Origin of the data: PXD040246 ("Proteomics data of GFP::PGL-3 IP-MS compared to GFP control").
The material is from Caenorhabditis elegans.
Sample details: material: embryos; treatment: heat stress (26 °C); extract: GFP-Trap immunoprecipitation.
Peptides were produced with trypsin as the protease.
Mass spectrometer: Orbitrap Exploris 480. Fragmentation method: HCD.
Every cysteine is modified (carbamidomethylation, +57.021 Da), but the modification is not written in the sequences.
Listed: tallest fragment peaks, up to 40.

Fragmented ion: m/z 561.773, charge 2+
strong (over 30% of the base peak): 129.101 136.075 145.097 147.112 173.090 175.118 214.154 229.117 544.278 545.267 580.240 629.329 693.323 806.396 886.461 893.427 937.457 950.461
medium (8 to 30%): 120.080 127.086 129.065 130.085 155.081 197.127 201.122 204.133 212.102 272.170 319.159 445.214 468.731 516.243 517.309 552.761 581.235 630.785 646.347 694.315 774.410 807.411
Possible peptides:
1. ATGSLLNM[+15.9949]DGK (confidence 90%)
Modified residues: oxidation on M8 | Theoretical neutral mass: 1121.5387 Da | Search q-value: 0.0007 | Residues whose order the peaks leave open: A1-T2, N7-M8
Marked peaks:
147.112 y1
204.133 y2
319.159 y3
580.240 y5
693.323 y6
806.396 y7
893.427 y8
950.461 y9
173.090 b2
129.101 y1-18
130.085 y1-17
886.461 y9-64
155.081 b2-18
212.102 b3-18
145.097 a2
552.761 precursor-18(2+)
201.122 internal SL